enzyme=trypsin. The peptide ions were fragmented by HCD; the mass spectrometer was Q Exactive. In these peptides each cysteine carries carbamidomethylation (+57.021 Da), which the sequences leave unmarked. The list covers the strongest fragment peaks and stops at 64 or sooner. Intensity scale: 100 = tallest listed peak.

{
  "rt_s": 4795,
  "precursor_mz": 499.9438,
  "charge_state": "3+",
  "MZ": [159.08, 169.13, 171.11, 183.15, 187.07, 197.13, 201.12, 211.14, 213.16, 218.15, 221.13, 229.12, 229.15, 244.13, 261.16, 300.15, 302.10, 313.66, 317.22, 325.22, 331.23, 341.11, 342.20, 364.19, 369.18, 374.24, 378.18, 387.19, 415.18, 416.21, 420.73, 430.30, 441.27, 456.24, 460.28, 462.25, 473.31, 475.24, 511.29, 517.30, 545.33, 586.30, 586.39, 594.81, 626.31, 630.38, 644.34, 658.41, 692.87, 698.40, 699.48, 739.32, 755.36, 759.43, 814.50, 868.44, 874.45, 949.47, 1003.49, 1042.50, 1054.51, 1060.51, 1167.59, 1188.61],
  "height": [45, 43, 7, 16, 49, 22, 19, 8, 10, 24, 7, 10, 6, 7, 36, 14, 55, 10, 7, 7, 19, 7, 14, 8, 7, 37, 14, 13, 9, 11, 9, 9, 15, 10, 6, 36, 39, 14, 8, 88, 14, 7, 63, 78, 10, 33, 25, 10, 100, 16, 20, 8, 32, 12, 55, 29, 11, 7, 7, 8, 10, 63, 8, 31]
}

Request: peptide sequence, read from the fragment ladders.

The precursor has m/z 499.9438 and charge 3+, which gives a neutral mass of 1496.810 Da.

The y ladder begins at 19.018 (water plus a proton) and is read from the C-terminus:
y2 218.15: +199.13 = a gap consistent with A + K
y3 331.23: +113.08 = L/I
y4 460.28: +129.05 = E
y5 517.30: +57.02 = G
y6 630.38: +113.08 = L/I
y7 759.43: +129.05 = E
y8 874.45: +115.02 = D
y9 1003.49: +129.04 = E
y10 1060.51: +57.02 = G
y11 1188.61: +128.10 = K
MH+ minus the last y ion: 309.21 = a gap that this step does not resolve

b-ion ladder, read starting at the N-terminus, from a single proton (1.007):
b2 211.14: +210.13 = a gap consistent with L/I + P
b 868.44: +657.30 = a gap that this step does not resolve
b 1167.59: +299.15 = a gap consistent with L/I + W
Final b -> MH+ less water: 312.22 = a mass that would fit R + R

Given the precursor mass, the b ion at 211.14 and the y ion at 1188.61 break bonds that are 99.07 apart: V

Sequence with mass gaps: (210.13 Da)VKGEDELGEL(199.13 Da). I and L are not distinguished.

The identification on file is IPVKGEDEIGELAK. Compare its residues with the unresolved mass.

210.13 = IP (calculated 210.137)
199.13 = AK (calculated 199.132)
Whole peptide: calculated 1496.809 Da, measured 1496.810.

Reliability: 99%
Ions assigned: int(PV-CO) (169.13); int(IG) (171.11); a(2) (183.15); int(PV) (197.13); y(2)-NH3 (201.12); b(2) (211.14); y(2) (218.15); int(EIG) (300.15); int(PVK) (325.22); y(3) (331.23); y(4) (460.28); y(13)+++ (462.25); int(PVKGE) (511.29); y(5) (517.30); y(11)-NH3++ (586.30); y(11)++ (594.81); int(PVKGED) (626.31); y(6) (630.38); y(12)++ (644.34); y(13)++ (692.87); y(7) (759.43); b(8) (868.44); y(8) (874.45); y(9) (1003.49); y(10)-H2O (1042.50); y(10) (1060.51); b(11) (1167.59); y(11) (1188.61)
Probable co-eluting peptide: GEDILVINK, charge 2, m/z 500.79; its peaks: b(2) (187.07); y(2) (261.16); b(3) (302.10); y(3) (374.24); b(4) (415.18); y(4) (473.31); y(5) (586.39); y(7) (814.50)